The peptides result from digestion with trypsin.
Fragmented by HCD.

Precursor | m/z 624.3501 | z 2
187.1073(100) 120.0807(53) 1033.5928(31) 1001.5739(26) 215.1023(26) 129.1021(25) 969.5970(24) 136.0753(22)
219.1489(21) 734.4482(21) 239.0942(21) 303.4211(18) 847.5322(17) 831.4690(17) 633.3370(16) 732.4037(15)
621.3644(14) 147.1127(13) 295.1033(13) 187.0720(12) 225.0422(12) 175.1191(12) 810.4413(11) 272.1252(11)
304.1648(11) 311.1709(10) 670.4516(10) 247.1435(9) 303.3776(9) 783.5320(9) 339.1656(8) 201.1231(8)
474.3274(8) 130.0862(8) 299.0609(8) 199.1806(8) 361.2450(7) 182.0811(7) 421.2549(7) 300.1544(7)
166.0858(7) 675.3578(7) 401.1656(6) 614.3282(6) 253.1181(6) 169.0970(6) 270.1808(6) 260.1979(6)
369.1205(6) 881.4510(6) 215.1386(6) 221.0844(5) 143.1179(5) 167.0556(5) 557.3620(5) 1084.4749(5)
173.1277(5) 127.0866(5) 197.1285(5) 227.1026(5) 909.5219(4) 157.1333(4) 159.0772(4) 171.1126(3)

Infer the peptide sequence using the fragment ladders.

With a charge of 2+, the precursor at m/z 624.3501 amounts to 1246.686 Da as a neutral molecule.

Take water plus a proton (19.018) as the start and read the y series from the C-terminus:
y1 147.1127: +128.0949 = K
y2 260.1979: +113.0852 = L/I
y3 361.2450: +101.0471 = T
y4 474.3274: +113.0824 = L/I
y5 621.3644: +147.0370 = M(+15.99)
y6 734.4482: +113.0838 = L/I
y7 847.5322: +113.0840 = L/I
y(n) 1033.5928: +186.0606 = a gap that could be W, or A + D, or E + G
Remainder from the last y ion to MH+: 214.10 = a gap that could be D + V

b series | from N-terminus | start H+ (1.007):
b2 215.1023: +214.0950 = a gap that could be D + V
b3 272.1252: +57.0229 = G
b4 401.1656: +129.0404 = E

That gives (214.0950 Da)GELLM[Oxidation]LTLK; these steps do not settle the rest. Any L could be I.

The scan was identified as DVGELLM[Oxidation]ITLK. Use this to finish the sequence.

Gap 214.0950 -> DV (214.095)
Calculated mass 1246.684 Da; observed 1246.686 Da.

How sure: secure
Marked peaks: 129.10 y1-H2O, 130.09 y1-NH3, 147.11 y1, 187.11 a2, 215.10 b2, 260.20 y2, 272.13 b3, 300.15 int(GEL), 361.25 y3, 401.17 b4, 474.33 y4, 557.36 y5-CH4SO, 621.36 y5, 670.45 y6-CH4SO, 734.45 y6, 783.53 y7-CH4SO, 847.53 y7, 969.60 y9-CH4SO, 1033.59 y9